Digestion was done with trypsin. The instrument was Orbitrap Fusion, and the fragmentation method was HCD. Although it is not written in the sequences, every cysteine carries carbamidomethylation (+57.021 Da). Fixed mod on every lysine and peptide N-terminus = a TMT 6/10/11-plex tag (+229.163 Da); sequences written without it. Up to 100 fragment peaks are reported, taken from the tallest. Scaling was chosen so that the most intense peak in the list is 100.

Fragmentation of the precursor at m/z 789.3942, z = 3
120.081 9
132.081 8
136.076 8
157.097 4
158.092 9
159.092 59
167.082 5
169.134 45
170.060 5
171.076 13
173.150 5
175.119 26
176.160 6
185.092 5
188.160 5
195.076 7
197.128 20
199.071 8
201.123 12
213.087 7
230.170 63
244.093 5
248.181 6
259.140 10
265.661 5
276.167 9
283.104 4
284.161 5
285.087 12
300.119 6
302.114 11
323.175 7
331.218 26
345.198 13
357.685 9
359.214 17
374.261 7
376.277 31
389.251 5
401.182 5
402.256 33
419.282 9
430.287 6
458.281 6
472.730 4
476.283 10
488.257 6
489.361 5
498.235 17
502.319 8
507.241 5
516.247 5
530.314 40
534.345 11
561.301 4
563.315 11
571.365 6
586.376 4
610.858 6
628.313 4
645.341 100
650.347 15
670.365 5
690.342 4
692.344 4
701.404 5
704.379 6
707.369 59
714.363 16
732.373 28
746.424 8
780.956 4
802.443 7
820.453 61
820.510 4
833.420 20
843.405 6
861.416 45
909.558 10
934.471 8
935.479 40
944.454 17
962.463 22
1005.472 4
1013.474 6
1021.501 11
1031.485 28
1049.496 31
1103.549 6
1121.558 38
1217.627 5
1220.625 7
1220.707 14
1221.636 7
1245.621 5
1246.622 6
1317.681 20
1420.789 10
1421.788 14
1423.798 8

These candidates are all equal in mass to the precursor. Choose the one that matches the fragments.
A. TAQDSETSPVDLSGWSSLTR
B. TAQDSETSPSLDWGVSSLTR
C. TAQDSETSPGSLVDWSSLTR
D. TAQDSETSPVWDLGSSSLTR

D, peptide TAQDSETSPVWDLGSSSLTR. Matched b and y ion counts: 17 for A, 15 for B, 15 for C and 21 for D.

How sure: near certain
Ions assigned:
| m/z | ion |
|---|---|
| 645.341 | b4 |
| 230.170 | intact tag |
| 820.453 | y8 |
| 707.369 | y7 |
| 159.092 | imm(W) |
| 861.416 | b6 |
| 169.134 | int(PV-CO) |
| 530.314 | b3 |
| 935.479 | y9 |
| 1121.558 | y10 |
| 402.256 | b2 |
| 1049.496 | b8 |
| 732.373 | b5 |
| 1031.485 | b8-H2O |
| 175.119 | y1 |
| 331.218 | b1 |
| 962.463 | b7 |
| 197.128 | int(PV) |
| 1317.681 | y12 |
| 833.420 | a6 |
| 498.235 | int(PVWD) |
| 944.454 | b7-H2O |
| 714.363 | b5-H2O |
| 650.347 | y6 |
| 201.123 | int(SL) |
| 563.315 | y5 |
| 1021.501 | a8 |
| 302.114 | int(WD) |
| 476.283 | y4 |
| 259.140 | y2-NH3 |
| 158.092 | y1-NH3 |
| 276.167 | y2 |
| 502.319 | a3 |
| 934.471 | a7 |
| 1221.636 | y11 M+1 |
| 802.443 | y8-H2O |
| 374.261 | a2 |
| 1220.625 | y11 |
| 1103.549 | y10-H2O |
| 1246.622 | b10 M+1 |
| 843.405 | b6-H2O |
| 704.379 | a5 |
| 185.092 | int(SP) |
| 244.093 | int(QD) |
| 401.182 | int(VWD) |
| 284.161 | int(SPV) |
| 167.082 | int(SP-H2O) |
| 1245.621 | b10 |
| 389.251 | y3 |
| 1217.627 | a10 |
| 157.097 | int(SP-CO) |
| 690.342 | y7-NH3 |
| 628.313 | b4-NH3 |